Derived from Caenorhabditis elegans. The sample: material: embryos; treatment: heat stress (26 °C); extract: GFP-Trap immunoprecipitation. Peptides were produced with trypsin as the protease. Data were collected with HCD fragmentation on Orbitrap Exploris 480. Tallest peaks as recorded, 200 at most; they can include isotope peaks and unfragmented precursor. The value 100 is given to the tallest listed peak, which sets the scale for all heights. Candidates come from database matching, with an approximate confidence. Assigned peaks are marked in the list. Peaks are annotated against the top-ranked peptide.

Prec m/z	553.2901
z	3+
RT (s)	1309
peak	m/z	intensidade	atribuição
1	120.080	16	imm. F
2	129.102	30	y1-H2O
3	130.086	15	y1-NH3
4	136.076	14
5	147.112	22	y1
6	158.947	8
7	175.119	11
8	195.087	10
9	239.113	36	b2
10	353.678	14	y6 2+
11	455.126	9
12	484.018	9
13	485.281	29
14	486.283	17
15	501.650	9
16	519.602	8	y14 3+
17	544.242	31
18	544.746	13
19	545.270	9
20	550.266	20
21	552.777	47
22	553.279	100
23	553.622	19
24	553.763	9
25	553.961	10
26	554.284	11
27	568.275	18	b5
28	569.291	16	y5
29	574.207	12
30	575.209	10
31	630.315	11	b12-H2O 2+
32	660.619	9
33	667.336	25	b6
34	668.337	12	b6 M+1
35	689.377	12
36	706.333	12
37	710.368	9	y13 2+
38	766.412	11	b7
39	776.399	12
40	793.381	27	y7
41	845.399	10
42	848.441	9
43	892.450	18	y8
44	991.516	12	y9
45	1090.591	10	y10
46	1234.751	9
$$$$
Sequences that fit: {"THETVVVVSHTSFSK": 0.99}
Modified residues: none | Chemical formula: C73H116N20O24 | Theoretical neutral mass: 1656.8471 Da | Bond coverage: 9 of 14 | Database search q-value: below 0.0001 | From protein: Glycogen debranching enzyme (agl-1, O62334) | Protein positions: 724-738 | Protein's organism: Caenorhabditis elegans | Measured neutral mass: 1656.848 Da